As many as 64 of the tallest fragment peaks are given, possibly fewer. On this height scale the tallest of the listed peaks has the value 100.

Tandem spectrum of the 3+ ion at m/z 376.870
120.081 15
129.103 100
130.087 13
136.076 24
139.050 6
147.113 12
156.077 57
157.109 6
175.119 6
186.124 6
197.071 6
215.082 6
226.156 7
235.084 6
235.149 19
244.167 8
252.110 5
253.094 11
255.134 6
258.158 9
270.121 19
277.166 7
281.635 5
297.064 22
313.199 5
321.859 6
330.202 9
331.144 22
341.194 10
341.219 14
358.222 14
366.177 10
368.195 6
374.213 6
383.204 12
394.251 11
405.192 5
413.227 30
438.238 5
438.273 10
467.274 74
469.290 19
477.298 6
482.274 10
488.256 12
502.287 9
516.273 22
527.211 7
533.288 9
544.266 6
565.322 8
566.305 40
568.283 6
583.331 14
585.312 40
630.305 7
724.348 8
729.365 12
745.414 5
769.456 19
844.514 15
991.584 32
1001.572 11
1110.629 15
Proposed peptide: RTM[Oxidation]KNVLNH
Estimated confidence: 0.99
Modified residues: oxidation on M3 | Explained intensity: 21% | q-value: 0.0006 | Observed mass: 1127.588 Da | Order not shown by the fragments: R1-T2
Peaks accounted for: 156.08 = y1, 270.12 = y2, 383.20 = y3, 482.27 = y4, 258.16 = b2, 405.19 = b3, 533.29 = b4, 252.11 = y2-H2O, 253.09 = y2-NH3, 366.18 = y3-NH3, 341.19 = b3-CH4SO, 469.29 = b4-CH4SO, 583.33 = b5-CH4SO, 630.31 = b5-NH3

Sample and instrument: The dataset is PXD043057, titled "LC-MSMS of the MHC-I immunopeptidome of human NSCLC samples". In terms of species, the sample is from Homo sapiens. The sample: material: lung tumor tissue; clinical group: non-small cell lung carcinoma; extract: MHC class I immunoprecipitation (W6/32), eluted peptides. The peptides were analyzed without enzymatic digestion. MS/MS acquired on orbitrap.